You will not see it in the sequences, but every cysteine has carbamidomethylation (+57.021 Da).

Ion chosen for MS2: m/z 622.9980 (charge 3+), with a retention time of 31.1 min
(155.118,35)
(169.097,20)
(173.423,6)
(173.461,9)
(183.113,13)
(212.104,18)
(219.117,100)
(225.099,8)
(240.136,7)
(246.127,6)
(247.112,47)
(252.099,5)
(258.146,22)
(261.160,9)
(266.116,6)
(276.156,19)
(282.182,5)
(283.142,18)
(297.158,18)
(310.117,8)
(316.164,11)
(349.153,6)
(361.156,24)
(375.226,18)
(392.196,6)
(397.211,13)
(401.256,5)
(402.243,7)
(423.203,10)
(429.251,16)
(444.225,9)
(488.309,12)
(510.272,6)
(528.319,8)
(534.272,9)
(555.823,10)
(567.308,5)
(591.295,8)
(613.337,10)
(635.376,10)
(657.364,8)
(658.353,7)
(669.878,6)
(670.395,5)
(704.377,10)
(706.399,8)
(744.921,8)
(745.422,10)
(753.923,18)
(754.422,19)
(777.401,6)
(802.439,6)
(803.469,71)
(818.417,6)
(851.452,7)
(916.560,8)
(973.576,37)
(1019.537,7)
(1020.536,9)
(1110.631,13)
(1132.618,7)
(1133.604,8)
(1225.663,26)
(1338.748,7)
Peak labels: 169.097: int. PA | 183.113: b2-CH4SO | 212.104: int. NP | 219.117: a2 | 247.112: b2 | 258.146: y2-H2O | 261.160: int. FL | 276.156: y2 | 282.182: int. PAI | 283.142: int. NPA | 297.158: b3-CH4SO | 310.117: int. N(+0.98)HG | 361.156: b3 | 375.226: y3 | 397.211: int. PAIN(+0.98) | 402.243: y7 2+ | 423.203: int. IN(+0.98)HG | 429.251: int. LPAF | 488.309: y4 | 528.319: int. PAFLV | 534.272: int. PAIN(+0.98)H | 555.823: y10 2+ | 591.295: int. PAIN(+0.98)HG | 613.337: y11 2+ | 635.376: y5 | 657.364: int. PAFLVE | 669.878: y12 2+ | 744.921: y14-H2O 2+ | 745.422: y14-H2O 2+ 13C | 753.923: y14 2+ | 754.422: y14 2+ 13C | 802.439: y15-NH3 2+ | 803.469: y7 | 916.560: y8 | 973.576: y9 | 1110.631: y10 | 1225.663: y11 | 1338.748: y12
Proposed peptide: M(+15.99)VNPAIN(+0.98)HGLPAFLVEK (confident)
Modified residues: oxidation on M1 and deamidation on N7
Calculated mass: 1865.9710 Da
Share of listed intensity explained: 77%
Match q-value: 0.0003
Protein's organism: Fusobacterium nucleatum
Measured neutral mass: 1865.972 Da
Residues whose order the peaks leave open: M1-V2, P4-A5, P11-A12, E16-K17

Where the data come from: The biological material was derived from Fusobacterium nucleatum subsp. nucleatum ATCC 23726. Sample conditions: strain: ATCC 23726. Proteolysis was carried out with trypsin. The mass spectrometer used was Orbitrap Fusion, with HCD as the fragmentation method.